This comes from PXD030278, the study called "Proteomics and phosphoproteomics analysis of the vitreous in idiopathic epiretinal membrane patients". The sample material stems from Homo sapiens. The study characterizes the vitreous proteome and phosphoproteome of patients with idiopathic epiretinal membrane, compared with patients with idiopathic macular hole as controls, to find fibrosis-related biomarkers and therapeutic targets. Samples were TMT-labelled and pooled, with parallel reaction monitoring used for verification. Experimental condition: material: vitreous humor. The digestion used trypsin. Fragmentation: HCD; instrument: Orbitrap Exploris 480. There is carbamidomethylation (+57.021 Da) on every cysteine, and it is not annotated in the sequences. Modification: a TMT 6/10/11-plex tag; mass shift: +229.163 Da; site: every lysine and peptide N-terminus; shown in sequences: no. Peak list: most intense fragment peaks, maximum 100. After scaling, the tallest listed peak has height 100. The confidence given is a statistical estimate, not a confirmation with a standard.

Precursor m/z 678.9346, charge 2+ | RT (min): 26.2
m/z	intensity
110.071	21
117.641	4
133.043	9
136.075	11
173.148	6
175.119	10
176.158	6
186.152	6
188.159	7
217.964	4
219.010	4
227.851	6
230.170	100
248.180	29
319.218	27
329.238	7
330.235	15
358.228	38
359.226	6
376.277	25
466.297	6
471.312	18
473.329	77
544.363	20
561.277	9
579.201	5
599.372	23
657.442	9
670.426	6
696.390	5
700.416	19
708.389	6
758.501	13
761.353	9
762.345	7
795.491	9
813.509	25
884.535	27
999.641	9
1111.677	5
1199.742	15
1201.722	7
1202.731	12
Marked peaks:
m/z 230.170: tag ion
m/z 330.235: a1
m/z 358.228: b1
m/z 376.277: y1
m/z 471.312: b2
m/z 473.329: y2
m/z 544.363: y3
m/z 599.372: b3
m/z 657.442: y4
m/z 670.426: precursor-NH3++
m/z 700.416: b4
m/z 758.501: y5
m/z 795.491: b5-H2O
m/z 813.509: b5
m/z 884.535: b6
m/z 999.641: y7
Rank 1: QLQTLAPK, secure
Share of listed intensity explained: 63%
Cleavages seen: 7 of 7
Source protein: 5'-3' exonuclease PLD3 (PLD3, Q8IV08)
Taxon: Homo sapiens
Neutral mass: 1355.855 Da
Stretches of unproven order: none